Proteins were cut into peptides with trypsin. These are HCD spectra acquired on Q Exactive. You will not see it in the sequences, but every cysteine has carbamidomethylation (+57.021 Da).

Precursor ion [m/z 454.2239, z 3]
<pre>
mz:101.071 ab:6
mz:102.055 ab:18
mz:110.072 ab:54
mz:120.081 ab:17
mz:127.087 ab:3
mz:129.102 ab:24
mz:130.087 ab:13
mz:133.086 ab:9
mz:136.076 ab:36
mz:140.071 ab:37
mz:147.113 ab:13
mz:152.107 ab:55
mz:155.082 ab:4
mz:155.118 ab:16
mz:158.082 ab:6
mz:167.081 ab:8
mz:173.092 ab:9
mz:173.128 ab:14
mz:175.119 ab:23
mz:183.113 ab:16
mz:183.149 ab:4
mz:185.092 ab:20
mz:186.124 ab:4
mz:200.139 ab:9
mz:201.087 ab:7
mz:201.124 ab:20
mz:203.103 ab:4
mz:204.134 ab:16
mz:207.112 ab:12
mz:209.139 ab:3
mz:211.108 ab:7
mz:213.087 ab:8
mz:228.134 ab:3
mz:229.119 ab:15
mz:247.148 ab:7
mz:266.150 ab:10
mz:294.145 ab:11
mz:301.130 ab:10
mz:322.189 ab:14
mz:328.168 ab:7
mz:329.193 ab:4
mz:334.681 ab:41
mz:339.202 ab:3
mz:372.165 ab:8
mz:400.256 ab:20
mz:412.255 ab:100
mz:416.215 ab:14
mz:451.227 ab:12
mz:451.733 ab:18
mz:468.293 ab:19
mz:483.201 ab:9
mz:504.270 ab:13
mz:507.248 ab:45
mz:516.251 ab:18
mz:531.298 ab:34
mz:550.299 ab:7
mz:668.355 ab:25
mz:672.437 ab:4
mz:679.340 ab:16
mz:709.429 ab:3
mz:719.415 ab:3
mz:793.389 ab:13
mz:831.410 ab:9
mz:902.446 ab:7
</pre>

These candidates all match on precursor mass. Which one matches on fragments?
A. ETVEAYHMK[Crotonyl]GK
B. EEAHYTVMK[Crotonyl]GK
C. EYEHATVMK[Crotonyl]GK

A, sequence ETVEAYHMK[Crotonyl]GK.

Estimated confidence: 0.99
Explained peaks: 102.055: a1+; 110.072: immonium H; 129.102: y1-H2O+; 130.087: y1-NH3+; 136.076: immonium Y; 147.113: y1+; 186.124: y2-H2O+; 203.103: a2+; 204.134: y2+; 213.087: b2-H2O+; 266.150: y4++; 334.681: y5++; 372.165: AYH internal; 400.256: y3+; 416.215: y6++; 451.733: y7++; 507.248: y8-H2O++; 516.251: y8++; 531.298: y4+; 668.355: y5+; 831.410: y6+; 902.446: y7+